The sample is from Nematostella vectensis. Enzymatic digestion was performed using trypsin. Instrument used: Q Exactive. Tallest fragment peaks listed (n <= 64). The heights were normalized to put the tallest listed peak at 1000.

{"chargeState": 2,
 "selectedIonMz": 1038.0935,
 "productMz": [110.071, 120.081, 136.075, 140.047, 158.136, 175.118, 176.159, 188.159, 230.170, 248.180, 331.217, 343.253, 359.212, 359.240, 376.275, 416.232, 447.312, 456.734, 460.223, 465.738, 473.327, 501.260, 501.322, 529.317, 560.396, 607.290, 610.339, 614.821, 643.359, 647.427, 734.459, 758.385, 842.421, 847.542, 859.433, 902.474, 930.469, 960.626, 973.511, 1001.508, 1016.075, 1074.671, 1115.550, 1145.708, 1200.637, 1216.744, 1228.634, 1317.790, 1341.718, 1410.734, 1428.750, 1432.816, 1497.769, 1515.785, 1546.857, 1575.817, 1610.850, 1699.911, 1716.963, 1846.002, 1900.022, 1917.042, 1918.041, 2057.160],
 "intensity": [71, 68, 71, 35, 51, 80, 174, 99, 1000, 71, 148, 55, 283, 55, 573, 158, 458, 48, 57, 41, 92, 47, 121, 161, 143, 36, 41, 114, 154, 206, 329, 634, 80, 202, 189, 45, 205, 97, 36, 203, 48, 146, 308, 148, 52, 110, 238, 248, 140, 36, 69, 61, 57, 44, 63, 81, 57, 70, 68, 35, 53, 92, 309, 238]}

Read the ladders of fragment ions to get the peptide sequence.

The precursor appears at m/z 1038.0935 with charge 2+; its neutral mass is 2074.172 Da.

In the y series, reading runs from the C-terminus and begins at water plus a proton (19.018):
y1 376.275: +357.257 = K(+229.16)
y2 447.312: +71.037 = A
y3 560.396: +113.084 = L/I
y4 647.427: +87.031 = S
y5 734.459: +87.032 = S
y6 847.542: +113.083 = L/I
y7 960.626: +113.084 = L/I
y8 1074.671: +114.045 = N
y9 1145.708: +71.037 = A
y10 1216.744: +71.036 = A
y11 1317.790: +101.046 = T
y12 1432.816: +115.026 = D
y13 1546.857: +114.041 = N
y15 1716.963: +170.106 = maybe A + V, or G + L/I; order not shown
End of the y ladder to MH+: 358.22 = E with the terminal +229.16

With a proton (1.007) as the starting point, the b ladder from the N-terminus reads:
b1 359.212: +358.205 = E with the terminal +229.16
b2 416.232: +57.020 = G
b3 529.317: +113.085 = L/I
b4 643.359: +114.042 = N
b5 758.385: +115.026 = D
b6 859.433: +101.048 = T
b7 930.469: +71.036 = A
b8 1001.508: +71.039 = A
b9 1115.550: +114.042 = N
b10 1228.634: +113.084 = L/I
b11 1341.718: +113.084 = L/I
b12 1428.750: +87.032 = S
b13 1515.785: +87.035 = S
b15 1699.911: +184.126 = maybe A + L/I; order not shown
Gap between the last b ion and the whole peptide (MH+, less water): 357.26 = K(+229.16)

matched_peptide = (tmt)-EGLNDTAANLLSSIAK(tmt); calculated_mass = 2074.168 Da. The mass differences alone cannot distinguish L from I.

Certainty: very high
Peak labels: 230.170 = whole tag | 331.217 = a(1) | 359.212 = b(1) | 376.275 = y(1) | 416.232 = b(2) | 447.312 = y(2) | 501.322 = a(3) | 529.317 = b(3) | 560.396 = y(3) | 643.359 = b(4) | 647.427 = y(4) | 734.459 = y(5) | 758.385 = b(5) | 847.542 = y(6) | 859.433 = b(6) | 902.474 = a(7) | 930.469 = b(7) | 960.626 = y(7) | 973.511 = a(8) | 1001.508 = b(8) | 1074.671 = y(8) | 1115.550 = b(9) | 1145.708 = y(9) | 1200.637 = a(10) | 1216.744 = y(10) | 1228.634 = b(10) | 1317.790 = y(11) | 1341.718 = b(11) | 1410.734 = b(12)-H2O | 1428.750 = b(12) | 1432.816 = y(12) | 1497.769 = b(13)-H2O | 1515.785 = b(13) | 1546.857 = y(13) | 1610.850 = b(14)-H2O | 1699.911 = b(15) | 1716.963 = y(15)